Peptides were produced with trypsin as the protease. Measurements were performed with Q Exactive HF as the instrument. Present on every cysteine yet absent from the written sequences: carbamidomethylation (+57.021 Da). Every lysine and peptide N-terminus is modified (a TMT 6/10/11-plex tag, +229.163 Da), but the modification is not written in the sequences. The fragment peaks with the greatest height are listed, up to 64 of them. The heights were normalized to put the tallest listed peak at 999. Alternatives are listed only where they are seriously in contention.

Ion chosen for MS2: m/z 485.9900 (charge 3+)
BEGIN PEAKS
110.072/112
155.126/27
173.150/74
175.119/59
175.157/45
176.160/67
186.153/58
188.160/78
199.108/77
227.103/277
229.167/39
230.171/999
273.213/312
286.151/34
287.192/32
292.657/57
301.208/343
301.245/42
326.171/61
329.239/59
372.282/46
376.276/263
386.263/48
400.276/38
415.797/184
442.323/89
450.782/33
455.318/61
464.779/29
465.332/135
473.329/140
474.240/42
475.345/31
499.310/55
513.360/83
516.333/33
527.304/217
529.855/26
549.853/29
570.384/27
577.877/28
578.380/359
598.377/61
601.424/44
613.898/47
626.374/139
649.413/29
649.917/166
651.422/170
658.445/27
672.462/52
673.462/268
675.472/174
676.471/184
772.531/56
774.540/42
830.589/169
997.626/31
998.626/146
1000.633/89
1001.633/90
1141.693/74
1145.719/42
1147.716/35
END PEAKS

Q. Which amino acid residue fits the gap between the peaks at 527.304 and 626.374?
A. The gap amounts to 99.070; the matching residue is valine (V) at residue mass 99.068.

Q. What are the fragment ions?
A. {"376.276": "y(1) +K", "830.589": "y(3) +PK", "415.797": "y(3)++", "465.332": "y(4)++ +V", "529.855": "y(5)++ +E", "578.380": "y(6)++ +P", "301.208": "b(1) +A", "527.304": "b(3) +PE", "626.374": "b(4) +V", "273.213": "a(1)", "499.310": "a(3)", "598.377": "a(4)", "326.171": "internal-PEV", "230.171": "whole tag"}

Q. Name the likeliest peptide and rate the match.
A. APEVPKK
Posterior probability: 98%
Alternatives: -

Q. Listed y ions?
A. y1, y3, y4, y5 and y6.

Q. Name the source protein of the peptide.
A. Titin (Ttn, A2ASS6), residues 11430 to 11436.

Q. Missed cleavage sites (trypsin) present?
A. The peptide has 1, after K6.

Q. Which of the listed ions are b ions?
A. b1, b3 and b4.